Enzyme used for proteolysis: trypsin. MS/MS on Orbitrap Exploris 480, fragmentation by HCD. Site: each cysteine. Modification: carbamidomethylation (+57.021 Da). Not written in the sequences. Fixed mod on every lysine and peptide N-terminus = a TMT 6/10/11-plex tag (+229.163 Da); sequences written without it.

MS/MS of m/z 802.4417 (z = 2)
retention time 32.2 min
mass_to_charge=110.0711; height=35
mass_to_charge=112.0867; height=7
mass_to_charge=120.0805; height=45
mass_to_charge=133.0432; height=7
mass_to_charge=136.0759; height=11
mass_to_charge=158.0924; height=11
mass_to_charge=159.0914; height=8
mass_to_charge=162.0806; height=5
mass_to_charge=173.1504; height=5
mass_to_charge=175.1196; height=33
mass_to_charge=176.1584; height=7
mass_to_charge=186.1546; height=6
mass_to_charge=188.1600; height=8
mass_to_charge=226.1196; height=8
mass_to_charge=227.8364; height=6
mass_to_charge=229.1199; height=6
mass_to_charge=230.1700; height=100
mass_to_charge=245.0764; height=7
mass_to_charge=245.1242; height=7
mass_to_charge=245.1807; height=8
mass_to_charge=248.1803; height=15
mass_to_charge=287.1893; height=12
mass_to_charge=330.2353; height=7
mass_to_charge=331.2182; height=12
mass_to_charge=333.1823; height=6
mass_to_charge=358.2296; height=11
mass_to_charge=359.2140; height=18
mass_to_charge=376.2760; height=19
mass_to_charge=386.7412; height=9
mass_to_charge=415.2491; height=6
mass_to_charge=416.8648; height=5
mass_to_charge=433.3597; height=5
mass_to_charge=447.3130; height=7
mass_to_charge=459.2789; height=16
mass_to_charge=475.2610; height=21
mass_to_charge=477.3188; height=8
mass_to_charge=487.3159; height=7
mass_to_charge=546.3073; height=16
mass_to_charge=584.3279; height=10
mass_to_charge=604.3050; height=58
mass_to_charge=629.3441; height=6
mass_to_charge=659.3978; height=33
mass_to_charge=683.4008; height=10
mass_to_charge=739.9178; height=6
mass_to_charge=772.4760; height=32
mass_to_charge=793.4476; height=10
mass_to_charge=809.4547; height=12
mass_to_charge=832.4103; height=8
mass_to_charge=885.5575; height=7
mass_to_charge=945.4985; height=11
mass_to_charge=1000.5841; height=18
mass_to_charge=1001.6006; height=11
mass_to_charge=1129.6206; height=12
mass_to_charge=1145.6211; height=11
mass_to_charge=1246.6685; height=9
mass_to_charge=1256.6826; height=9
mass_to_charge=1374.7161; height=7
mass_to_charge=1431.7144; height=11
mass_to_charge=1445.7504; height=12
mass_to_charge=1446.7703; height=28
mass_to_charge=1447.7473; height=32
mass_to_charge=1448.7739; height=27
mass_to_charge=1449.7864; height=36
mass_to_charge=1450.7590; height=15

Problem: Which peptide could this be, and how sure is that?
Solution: GATSILIDEAAASR
Confidence in the match: 0.90
Close rivals: none close

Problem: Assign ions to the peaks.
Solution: 175.12 is y1 +R | 333.18 is y3 +AS | 475.26 is y5 +AA | 604.31 is y6 +E | 832.41 is y8 +ID | 945.50 is y9 +L | 1145.62 is y11 +SI | 1246.67 is y12 +T | 287.19 is b1 +G | 358.23 is b2 +A | 459.28 is b3 +T | 546.31 is b4 +S | 659.40 is b5 +I | 772.48 is b6 +L | 885.56 is b7 +I | 1000.58 is b8 +D | 1129.62 is b9 +E | 158.09 is y1-NH3 | 245.12 is y2-NH3 | 330.24 is a2 | 793.45 is precursor-H2O 2+ | 112.09 is imm. R-NH3 | 230.17 is whole tag